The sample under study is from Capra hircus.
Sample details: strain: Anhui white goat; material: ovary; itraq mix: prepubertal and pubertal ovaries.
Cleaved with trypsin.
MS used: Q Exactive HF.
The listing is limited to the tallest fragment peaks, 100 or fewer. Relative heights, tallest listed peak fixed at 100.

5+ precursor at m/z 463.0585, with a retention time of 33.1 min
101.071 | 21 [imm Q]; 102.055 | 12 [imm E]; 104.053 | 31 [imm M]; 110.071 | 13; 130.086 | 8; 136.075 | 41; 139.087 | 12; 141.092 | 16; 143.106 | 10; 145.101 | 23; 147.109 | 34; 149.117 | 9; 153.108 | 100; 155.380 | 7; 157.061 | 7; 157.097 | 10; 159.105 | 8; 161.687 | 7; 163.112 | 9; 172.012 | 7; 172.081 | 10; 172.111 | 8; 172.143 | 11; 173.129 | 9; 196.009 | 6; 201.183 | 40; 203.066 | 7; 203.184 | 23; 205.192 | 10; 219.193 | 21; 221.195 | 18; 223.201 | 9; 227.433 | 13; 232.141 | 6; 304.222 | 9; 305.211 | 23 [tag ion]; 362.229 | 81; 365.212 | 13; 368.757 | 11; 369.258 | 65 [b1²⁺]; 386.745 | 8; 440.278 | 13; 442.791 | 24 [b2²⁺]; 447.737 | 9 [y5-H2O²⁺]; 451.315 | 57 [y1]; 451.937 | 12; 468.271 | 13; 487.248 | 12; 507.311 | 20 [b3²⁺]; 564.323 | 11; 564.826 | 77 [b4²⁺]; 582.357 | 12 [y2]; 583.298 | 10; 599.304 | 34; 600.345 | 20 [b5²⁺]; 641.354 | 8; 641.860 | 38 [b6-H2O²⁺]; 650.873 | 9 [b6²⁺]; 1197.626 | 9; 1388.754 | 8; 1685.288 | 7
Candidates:
#1 [+304.2054]-K[+304.2054]FEDATVQSDMK[+304.2054] (confidence 0.99)
Molecular formula: C80[13C]21H167N24[15N]3O31S | Precursor error: -4.2 ppm | Matched intensity: 35% | Backbone bonds with an ion: 8 of 11 | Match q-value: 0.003 | Residues the ladder does not order: V7-D10